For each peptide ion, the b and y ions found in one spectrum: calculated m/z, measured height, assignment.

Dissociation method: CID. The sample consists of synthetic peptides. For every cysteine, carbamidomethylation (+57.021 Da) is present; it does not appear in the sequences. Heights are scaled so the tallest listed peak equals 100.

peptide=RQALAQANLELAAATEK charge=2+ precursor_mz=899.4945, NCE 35
[276.155 3] = y2
[285.167 2] = b2
[356.204 5] = b3
[377.203 21] = y3
[427.236 3] = b8++
[448.240 24] = y4
[469.288 13] = b4
[473.266 1] = y9++
[483.778 16] = b9++
[519.277 34] = y5
[530.288 2] = y10++
[540.325 22] = b5
[548.299 30] = b10++
[565.806 1] = y11++
[590.314 33] = y6
[604.841 29] = b11++
[629.836 1] = y12++
[640.359 44] = b12++
[665.354 2] = y13++
[668.384 26] = b6
[675.878 30] = b13++
[703.398 37] = y7
[711.397 17] = b14++
[721.896 3] = y14++
[739.421 26] = b7
[757.415 3] = y15++
[761.920 10] = b15++
[821.444 4] = y16++
[832.441 19] = y8
[853.464 32] = b8
[945.525 8] = y9
[966.548 30] = b9
[1059.568 10] = y10
[1095.591 100] = b10
[1130.605 11] = y11
[1208.675 72] = b11
[1258.664 5] = y12
[1279.712 89] = b12
[1329.701 10] = y13
[1350.749 86] = b13
[1421.786 79] = b14
[1442.785 5] = y14
[1513.822 4] = y15
[1522.834 33] = b15
[1641.881 9] = y16
[1651.876 40] = b16

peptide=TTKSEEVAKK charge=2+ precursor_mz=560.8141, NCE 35
[203.103 8] = b2
[274.140 1] = b5++
[275.208 11] = y2
[287.682 1] = y5++
[331.198 7] = b3
[338.661 2] = b6++
[346.245 13] = y3
[352.203 2] = y6++
[388.195 2] = b7++
[395.719 3] = y7++
[418.230 10] = b4
[445.313 21] = y4
[459.766 100] = y8++
[487.761 25] = b9++
[510.290 27] = y9++
[547.272 13] = b5
[574.356 12] = y5
[676.315 11] = b6
[703.398 24] = y6
[775.383 16] = b7
[790.430 91] = y7
[846.420 32] = b8
[918.525 30] = y8
[974.515 52] = b9
[1019.573 1] = y9

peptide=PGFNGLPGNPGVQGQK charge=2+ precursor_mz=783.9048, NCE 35
[275.171 1] = y2
[302.150 2] = b3
[332.193 2] = y3
[414.222 1] = y8++
[416.193 4] = b4
[460.251 3] = y4
[473.214 2] = b5
[491.259 1] = y10++
[547.801 1] = y11++
[559.320 4] = y5
[576.312 1] = y12++
[586.298 15] = b6
[616.341 1] = y6
[633.333 2] = y13++
[683.351 1] = b7
[706.868 1] = y14++
[713.394 22] = y7
[735.378 1] = y15++
[740.373 1] = b8
[827.437 2] = y8
[854.416 6] = b9
[884.458 3] = y9
[951.468 1] = b10
[981.511 100] = y10
[1008.490 1] = b11
[1094.595 4] = y11
[1107.558 2] = b12
[1151.617 4] = y12
[1235.617 1] = b13
[1265.660 2] = y13
[1292.638 1] = b14
[1412.728 1] = y14
[1420.697 2] = b15
[1469.750 1] = y15

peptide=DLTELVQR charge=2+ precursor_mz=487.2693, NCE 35
[175.119 12] = y1
[229.118 31] = b2
[258.169 1] = y4++
[303.178 29] = y2
[322.690 1] = y5++
[330.166 19] = b3
[373.214 40] = y6++
[402.246 46] = y3
[429.756 3] = y7++
[459.209 22] = b4
[515.330 35] = y4
[572.293 29] = b5
[644.373 40] = y5
[671.361 27] = b6
[745.420 100] = y6
[799.420 17] = b7
[858.504 1] = y7

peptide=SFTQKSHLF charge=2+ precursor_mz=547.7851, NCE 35
[166.086 3] = y1
[235.108 17] = b2
[252.134 1] = y4++
[279.170 16] = y2
[316.182 1] = y5++
[336.155 8] = b3
[340.174 1] = b6++
[380.211 1] = y6++
[408.704 38] = b7++
[416.229 5] = y3
[430.735 60] = y7++
[464.214 5] = b4
[465.246 100] = b8++
[503.261 17] = y4
[504.269 9] = y8++
[592.309 3] = b5
[631.356 19] = y5
[679.341 4] = b6
[759.415 14] = y6
[816.400 35] = b7
[860.462 36] = y7
[929.484 3] = b8
[1007.531 1] = y8

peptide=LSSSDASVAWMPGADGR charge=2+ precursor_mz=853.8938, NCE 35
[288.155 1] = b3
[347.167 2] = y3
[375.187 1] = b4
[418.204 1] = y4
[445.203 1] = y8++
[475.226 2] = y5
[490.214 2] = b5
[530.256 1] = y10++
[561.251 2] = b6
[572.279 100] = y6
[573.772 3] = y11++
[609.290 1] = y12++
[648.284 1] = b7
[666.804 1] = y13++
[703.319 60] = y7
[710.320 1] = y14++
[747.352 11] = b8
[753.836 2] = y15++
[797.352 3] = y16++
[818.389 10] = b9
[889.398 44] = y8
[960.436 61] = y9
[1004.468 19] = b10
[1059.504 16] = y10
[1135.509 32] = b11
[1146.536 11] = y11
[1217.573 6] = y12
[1232.562 1] = b12
[1289.583 1] = b13
[1332.600 2] = y13
[1360.620 3] = b14
[1419.632 1] = y14
[1475.647 3] = b15
[1506.664 1] = y15
[1532.669 1] = b16

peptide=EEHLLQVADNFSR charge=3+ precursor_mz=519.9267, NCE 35
[175.119 3] = y1
[198.579 1] = b3++
[205.113 1] = y3++
[255.121 1] = b4++
[259.092 1] = b2
[262.135 13] = y4++
[262.151 13] = y2
[311.663 4] = b5++
[319.648 7] = y5++
[355.167 29] = y6++
[375.693 20] = b6++
[396.151 6] = b3
[404.701 16] = y7++
[409.219 16] = y3
[425.227 55] = b7++
[460.745 81] = b8++
[468.730 6] = y8++
[509.235 7] = b4
[523.262 2] = y4
[525.272 1] = y9++
[575.280 10] = b10++
[581.814 1] = y10++
[622.320 11] = b5
[638.289 100] = y5
[648.815 13] = b11++
[650.344 2] = y11++
[692.331 15] = b12++
[709.326 62] = y6
[714.865 1] = y12++
[750.378 24] = b6
[808.395 20] = y7
[849.446 17] = b7
[920.484 3] = b8
[936.453 1] = y8
[1035.510 1] = b9
[1149.553 1] = b10

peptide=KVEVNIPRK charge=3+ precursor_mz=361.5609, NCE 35
[147.113 1] = y1
[152.111 1] = y2++
[200.637 11] = y3++
[228.171 1] = b2
[228.644 1] = b4++
[257.179 2] = y4++
[285.666 1] = b5++
[303.214 1] = y2
[314.200 2] = y5++
[342.208 1] = b6++
[357.213 1] = b3
[363.735 6] = y6++
[400.267 72] = y3
[428.256 36] = y7++
[456.282 3] = b4
[468.785 8] = b8++
[477.790 100] = y8++
[513.351 5] = y4
[570.325 9] = b5
[627.394 3] = y5
[683.409 1] = b6
[726.462 3] = y6
[780.461 1] = b7
[855.505 1] = y7

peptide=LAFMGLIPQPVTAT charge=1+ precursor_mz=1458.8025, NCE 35
[463.237 1] = b4
[488.271 11] = y5
[520.259 1] = b5
[616.330 1] = y6
[633.343 9] = b6
[713.383 100] = y7
[746.427 18] = b7
[826.467 9] = y8
[843.480 1] = b8
[939.551 1] = y9
[971.538 22] = b9
[996.572 4] = y10
[1068.591 1] = b10
[1127.613 4] = y11
[1167.659 21] = b11
[1268.707 9] = b12
[1274.681 5] = y12
[1339.744 34] = b13
[1345.718 1] = y13

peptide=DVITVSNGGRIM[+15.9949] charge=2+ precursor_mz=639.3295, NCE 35
[215.103 10] = b2
[279.137 33] = y2
[328.187 10] = b3
[332.166 1] = y6++
[375.682 3] = y7++
[425.216 2] = y8++
[429.234 14] = b4
[435.238 15] = y3
[492.260 14] = y4
[500.265 9] = b10++
[528.303 17] = b5
[532.282 39] = y10++
[549.281 26] = y5
[556.807 12] = b11++
[581.816 3] = y11++
[615.335 13] = b6
[663.324 25] = y6
[729.378 4] = b7
[750.356 100] = y7
[786.399 8] = b8
[843.421 8] = b9
[849.425 18] = y8
[950.472 31] = y9
[999.522 55] = b10
[1063.556 3] = y10
[1112.606 51] = b11
[1162.625 1] = y11

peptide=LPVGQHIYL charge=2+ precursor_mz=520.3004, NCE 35
[211.144 7] = b2
[273.158 1] = y4++
[295.165 49] = y2
[310.213 5] = b3
[316.679 3] = b6++
[337.187 1] = y5++
[365.698 1] = y6++
[367.234 1] = b4
[373.221 20] = b7++
[408.249 5] = y3
[415.232 9] = y7++
[454.753 100] = b8++
[463.758 95] = y8++
[495.293 5] = b5
[545.308 5] = y4
[632.352 26] = b6
[673.367 1] = y5
[730.388 24] = y6
[745.436 86] = b7
[829.457 23] = y7
[908.499 14] = b8
[926.509 8] = y8